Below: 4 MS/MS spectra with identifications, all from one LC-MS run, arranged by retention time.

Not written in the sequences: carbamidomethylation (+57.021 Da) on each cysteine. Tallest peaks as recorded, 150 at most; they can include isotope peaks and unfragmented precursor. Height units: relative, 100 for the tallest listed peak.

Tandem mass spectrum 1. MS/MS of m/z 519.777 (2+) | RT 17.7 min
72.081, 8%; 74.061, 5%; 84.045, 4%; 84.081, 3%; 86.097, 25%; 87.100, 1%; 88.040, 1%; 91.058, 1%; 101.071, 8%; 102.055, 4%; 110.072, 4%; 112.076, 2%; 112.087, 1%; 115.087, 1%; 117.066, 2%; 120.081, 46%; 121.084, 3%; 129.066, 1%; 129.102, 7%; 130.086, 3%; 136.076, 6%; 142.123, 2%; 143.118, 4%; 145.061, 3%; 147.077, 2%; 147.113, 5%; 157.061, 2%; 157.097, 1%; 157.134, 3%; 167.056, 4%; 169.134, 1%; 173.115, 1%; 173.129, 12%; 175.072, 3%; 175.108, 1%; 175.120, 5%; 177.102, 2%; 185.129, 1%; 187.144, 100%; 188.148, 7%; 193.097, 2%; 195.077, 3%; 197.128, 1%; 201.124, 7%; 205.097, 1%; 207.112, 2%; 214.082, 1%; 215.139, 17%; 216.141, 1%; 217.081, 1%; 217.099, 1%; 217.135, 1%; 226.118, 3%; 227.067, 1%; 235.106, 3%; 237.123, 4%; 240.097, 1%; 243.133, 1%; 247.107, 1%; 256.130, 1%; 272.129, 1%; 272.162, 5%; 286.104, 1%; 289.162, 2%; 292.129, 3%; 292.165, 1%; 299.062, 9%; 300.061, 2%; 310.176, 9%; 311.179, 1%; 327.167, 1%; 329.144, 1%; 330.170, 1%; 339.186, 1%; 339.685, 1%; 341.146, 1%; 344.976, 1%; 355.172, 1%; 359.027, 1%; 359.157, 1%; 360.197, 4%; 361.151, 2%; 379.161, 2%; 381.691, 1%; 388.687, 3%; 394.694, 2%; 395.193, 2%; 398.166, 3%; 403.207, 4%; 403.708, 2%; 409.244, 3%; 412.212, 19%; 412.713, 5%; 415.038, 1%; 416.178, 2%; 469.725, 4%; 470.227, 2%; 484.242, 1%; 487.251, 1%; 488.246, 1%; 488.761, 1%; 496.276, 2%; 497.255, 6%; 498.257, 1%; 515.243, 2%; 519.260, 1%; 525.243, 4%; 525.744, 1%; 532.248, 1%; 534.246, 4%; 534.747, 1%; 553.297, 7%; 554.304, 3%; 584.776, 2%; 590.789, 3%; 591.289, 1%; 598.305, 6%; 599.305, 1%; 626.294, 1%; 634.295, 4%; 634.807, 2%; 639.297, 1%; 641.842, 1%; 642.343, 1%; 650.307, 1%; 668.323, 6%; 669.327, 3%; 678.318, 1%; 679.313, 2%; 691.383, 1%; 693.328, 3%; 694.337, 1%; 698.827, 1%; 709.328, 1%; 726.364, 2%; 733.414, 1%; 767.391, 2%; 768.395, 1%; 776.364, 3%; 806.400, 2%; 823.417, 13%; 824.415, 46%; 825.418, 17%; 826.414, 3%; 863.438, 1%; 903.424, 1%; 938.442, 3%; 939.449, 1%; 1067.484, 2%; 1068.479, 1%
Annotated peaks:
y1+: 147.113
y2+: 310.176
y3+: 409.244
y4+: 496.276
y5+: 553.297
y6+: 668.323
y7+: 767.391
y8+: 824.415
b2+: 215.139
b3+: 272.162
y1-H2O+: 129.102
y1-NH3+: 130.086
y2-H2O+: 292.165
y8-H2O+: 806.400
b2-H2O+: 197.128
a1+: 74.061
a2+: 187.144
internal GS-CO: 117.066
internal GS: 145.061
internal GV: 157.097
internal GVDG: 329.144
internal VDGS: 359.157
V immonium: 72.081
K-NH3 immonium: 84.081
L/I immonium: 86.097
D immonium: 88.040
Y immonium: 136.076
L/I immonium isotope: 87.100
a2+ isotope: 188.148
b2+ isotope: 216.141
y2+ isotope: 311.179
y5+ isotope: 554.304
y6+ isotope: 669.327
y7+ isotope: 768.395
y8+ isotope: 825.418
y8+ 2nd isotope: 826.414
Best hit: TIGVDGSVYK, probability 0.99
Calculated mass: 1037.5393 Da; From protein: Hexokinase-2 (HK2, P52789); Protein positions: 409-418; Stretches of unproven order: T1-I2

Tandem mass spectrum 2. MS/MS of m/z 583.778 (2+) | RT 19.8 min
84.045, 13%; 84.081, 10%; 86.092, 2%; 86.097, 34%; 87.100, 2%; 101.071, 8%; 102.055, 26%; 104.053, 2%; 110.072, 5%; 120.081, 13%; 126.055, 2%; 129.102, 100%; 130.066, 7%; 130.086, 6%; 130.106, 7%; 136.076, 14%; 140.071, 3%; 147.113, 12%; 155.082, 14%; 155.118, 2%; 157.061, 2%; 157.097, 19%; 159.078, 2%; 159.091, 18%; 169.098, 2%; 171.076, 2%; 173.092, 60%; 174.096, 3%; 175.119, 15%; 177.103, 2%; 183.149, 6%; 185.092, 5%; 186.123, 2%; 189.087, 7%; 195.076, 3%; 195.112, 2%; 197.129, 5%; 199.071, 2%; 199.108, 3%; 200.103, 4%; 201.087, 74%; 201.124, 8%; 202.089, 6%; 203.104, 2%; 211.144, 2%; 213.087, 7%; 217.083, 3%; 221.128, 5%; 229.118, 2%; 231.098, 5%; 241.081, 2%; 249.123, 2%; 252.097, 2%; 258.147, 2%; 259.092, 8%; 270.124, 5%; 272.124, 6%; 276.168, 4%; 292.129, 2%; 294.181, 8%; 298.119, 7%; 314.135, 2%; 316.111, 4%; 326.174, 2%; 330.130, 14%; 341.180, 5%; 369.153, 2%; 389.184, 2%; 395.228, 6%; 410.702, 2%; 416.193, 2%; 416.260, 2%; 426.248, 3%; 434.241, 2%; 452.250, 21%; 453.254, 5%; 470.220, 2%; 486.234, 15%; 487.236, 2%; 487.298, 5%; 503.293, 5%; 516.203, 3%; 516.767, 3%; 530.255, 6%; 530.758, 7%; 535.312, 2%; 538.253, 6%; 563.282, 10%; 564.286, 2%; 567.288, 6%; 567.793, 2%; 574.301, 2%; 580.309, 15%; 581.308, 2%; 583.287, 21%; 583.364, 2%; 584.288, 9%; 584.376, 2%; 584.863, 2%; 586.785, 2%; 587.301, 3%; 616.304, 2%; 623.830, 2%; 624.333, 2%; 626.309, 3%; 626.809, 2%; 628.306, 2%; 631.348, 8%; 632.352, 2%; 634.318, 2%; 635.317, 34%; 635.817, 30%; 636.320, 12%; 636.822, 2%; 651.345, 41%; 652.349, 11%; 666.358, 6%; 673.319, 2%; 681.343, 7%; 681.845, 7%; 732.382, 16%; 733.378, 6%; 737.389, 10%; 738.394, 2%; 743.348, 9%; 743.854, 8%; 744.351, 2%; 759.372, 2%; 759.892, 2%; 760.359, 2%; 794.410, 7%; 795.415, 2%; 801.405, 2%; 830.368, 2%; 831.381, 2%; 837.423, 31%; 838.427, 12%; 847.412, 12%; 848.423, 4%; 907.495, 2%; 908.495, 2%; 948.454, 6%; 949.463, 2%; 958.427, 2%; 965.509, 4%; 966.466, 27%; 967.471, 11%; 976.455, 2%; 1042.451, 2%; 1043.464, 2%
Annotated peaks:
y1+: 147.113
y2+: 294.181
y3+: 395.228
y4+: 452.250
y5+: 580.309
y6+: 651.345
y6++: 326.174
y7+: 837.423
y8+: 966.466
b2+: 201.087
b3+: 330.130
b4+: 516.203
y1-H2O+: 129.102
y1-NH3+: 130.086
y2-H2O+: 276.168
y4-H2O+: 434.241
y5-NH3+: 563.282
y6-NH3+: 634.318
y7-NH3++: 410.702
y8-H2O+: 948.454
a2+: 173.092
E-H2O immonium: 84.045
K-NH3 immonium: 84.081
Q immonium: 101.071
E immonium: 102.055
F immonium: 120.081
W immonium: 159.091
y1-H2O+ isotope: 130.106
a2+ isotope: 174.096
b2+ isotope: 202.089
y4+ isotope: 453.254
y5-NH3+ isotope: 564.286
y5+ isotope: 581.308
y6+ isotope: 652.349
y7+ isotope: 838.427
y8-H2O+ isotope: 949.463
y8+ isotope: 967.471
Best hit: AEEWAQGTFK, probability 0.99
Calculated mass: 1165.5404 Da; From protein: Argininosuccinate lyase (ASL, P04424); Protein positions: 71-80; Stretches of unproven order: A1-E2

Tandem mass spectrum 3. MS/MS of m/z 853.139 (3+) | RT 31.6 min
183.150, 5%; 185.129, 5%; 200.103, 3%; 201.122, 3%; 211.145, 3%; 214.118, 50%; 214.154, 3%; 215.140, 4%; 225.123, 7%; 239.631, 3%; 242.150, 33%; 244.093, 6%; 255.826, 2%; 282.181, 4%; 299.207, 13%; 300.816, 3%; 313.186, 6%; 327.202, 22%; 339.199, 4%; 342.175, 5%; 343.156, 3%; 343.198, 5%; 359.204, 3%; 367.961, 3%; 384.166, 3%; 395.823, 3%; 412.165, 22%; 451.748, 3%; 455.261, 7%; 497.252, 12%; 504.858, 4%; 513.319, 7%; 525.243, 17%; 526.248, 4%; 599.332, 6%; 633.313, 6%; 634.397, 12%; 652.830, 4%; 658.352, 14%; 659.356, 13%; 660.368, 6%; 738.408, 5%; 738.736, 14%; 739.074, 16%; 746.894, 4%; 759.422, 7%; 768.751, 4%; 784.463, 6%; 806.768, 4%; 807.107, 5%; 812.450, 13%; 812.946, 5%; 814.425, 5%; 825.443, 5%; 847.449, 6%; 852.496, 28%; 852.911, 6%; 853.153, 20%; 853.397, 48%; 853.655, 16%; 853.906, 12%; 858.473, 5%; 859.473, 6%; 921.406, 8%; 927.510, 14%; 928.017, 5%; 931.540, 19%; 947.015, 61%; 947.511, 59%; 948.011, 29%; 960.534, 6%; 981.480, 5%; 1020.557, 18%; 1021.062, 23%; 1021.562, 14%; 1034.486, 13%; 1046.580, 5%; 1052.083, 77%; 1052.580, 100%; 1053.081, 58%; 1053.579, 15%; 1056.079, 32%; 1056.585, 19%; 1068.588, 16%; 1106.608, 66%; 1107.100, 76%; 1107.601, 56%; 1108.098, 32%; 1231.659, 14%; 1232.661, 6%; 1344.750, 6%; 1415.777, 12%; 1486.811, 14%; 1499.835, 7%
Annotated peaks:
y9+: 931.540
y10+: 1068.588
y11+: 1231.659
y12+: 1344.750
y13+: 1415.777
y14+: 1486.811
y15++: 812.450
y18++: 947.015
y20++: 1052.083
b3+: 214.118
b4+: 327.202
b5+: 455.261
a4+: 299.207
prec-NH3+++: 847.449
internal LPA: 282.181
internal ALQ: 313.186
y15++ isotope: 812.946
y18++ isotope: 947.511
y18++ 2nd isotope: 948.011
y20++ isotope: 1052.580
y20++ 2nd isotope: 1053.081
y20++ 3rd isotope: 1053.579
y11+ isotope: 1232.661
Best hit: AAALQPLPATHAALYHGMALALLSR, probability 0.90
Calculated mass: 2556.3999 Da; From protein: RNA polymerase II-associated protein 1 (RPAP1, Q9BWH6); Protein positions: 965-989; Stretches of unproven order: P6-L7, P8-T10, G17-R25

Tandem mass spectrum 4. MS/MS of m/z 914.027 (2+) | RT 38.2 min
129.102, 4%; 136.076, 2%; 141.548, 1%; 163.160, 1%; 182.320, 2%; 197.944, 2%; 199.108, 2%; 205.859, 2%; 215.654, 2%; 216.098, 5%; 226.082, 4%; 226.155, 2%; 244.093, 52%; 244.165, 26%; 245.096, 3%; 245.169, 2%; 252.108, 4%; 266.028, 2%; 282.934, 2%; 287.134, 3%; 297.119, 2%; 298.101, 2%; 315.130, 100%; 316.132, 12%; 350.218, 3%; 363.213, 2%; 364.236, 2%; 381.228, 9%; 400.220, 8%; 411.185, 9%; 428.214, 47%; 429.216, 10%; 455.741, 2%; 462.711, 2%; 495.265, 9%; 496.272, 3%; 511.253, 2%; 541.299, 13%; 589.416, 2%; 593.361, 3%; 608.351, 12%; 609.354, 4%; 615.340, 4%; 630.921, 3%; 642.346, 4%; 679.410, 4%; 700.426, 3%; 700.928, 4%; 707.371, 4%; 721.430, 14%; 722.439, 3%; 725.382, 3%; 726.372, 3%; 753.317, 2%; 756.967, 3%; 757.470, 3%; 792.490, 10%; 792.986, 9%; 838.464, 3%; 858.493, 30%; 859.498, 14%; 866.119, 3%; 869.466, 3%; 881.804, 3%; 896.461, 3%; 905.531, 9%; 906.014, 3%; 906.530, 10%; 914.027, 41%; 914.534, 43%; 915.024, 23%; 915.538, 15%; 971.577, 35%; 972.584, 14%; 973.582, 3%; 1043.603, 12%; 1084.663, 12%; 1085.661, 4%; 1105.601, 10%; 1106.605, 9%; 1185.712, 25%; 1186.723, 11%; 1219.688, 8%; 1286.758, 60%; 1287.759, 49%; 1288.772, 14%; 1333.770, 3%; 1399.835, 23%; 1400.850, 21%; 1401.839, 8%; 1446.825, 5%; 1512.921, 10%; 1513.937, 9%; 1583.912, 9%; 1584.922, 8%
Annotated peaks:
y2+: 244.165
y3+: 381.228
y4+: 495.265
y5+: 608.351
y6+: 721.430
y7+: 858.493
y8+: 971.577
y9+: 1084.663
y10+: 1185.712
y10++: 593.361
y11+: 1286.758
y12+: 1399.835
y12++: 700.426
y13+: 1512.921
y13++: 756.967
y14++: 792.490
b2+: 244.093
b3+: 315.130
b4+: 428.214
b5+: 541.299
b6+: 642.346
b11+: 1219.688
b13+: 1446.825
y1-H2O+: 129.102
y2-H2O+: 226.155
y3-H2O+: 363.213
b2-H2O+: 226.082
b3-H2O+: 297.119
b3-NH3+: 298.101
b4-NH3+: 411.185
b7-H2O+: 725.382
b7-NH3+: 726.372
b8-H2O+: 838.464
a2+: 216.098
a3+: 287.134
a4+: 400.220
prec++: 914.027
internal NH: 252.108
internal ILH: 364.236
b2+ isotope: 245.096
y2+ isotope: 245.169
b3+ isotope: 316.132
b4+ isotope: 429.216
y4+ isotope: 496.272
y5+ isotope: 609.354
y12++ isotope: 700.928
y6+ isotope: 722.439
y13++ isotope: 757.470
y14++ isotope: 792.986
y7+ isotope: 859.498
prec++ isotope: 914.534
y8+ isotope: 972.584
y8+ 2nd isotope: 973.582
y9+ isotope: 1085.661
y10+ isotope: 1186.723
y11+ isotope: 1287.759
y11+ 2nd isotope: 1288.772
y12+ isotope: 1400.850
y13+ isotope: 1513.937
Best hit: NEALITTILHLLNHPK, probability 0.99
Calculated mass: 1826.0414 Da; From protein: Rapamycin-insensitive companion of mTOR (RICTOR, Q6R327); Protein positions: 224-239; Stretches of unproven order: N1-E2, P15-K16

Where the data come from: Organism(s): Homo sapiens. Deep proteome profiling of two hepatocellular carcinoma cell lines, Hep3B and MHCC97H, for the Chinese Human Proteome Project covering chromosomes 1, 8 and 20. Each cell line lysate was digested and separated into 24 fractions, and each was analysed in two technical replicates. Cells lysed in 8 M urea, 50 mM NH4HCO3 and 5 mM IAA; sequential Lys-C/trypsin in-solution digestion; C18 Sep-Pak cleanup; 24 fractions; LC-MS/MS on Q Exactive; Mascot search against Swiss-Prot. Sample conditions: run type: fraction series; strain: Hep3B; material: cells; health: hepatocellular carcinoma; method: Q Exactive, data-dependent LC-MS/MS; fraction: fraction 23. The fragments were produced by HCD.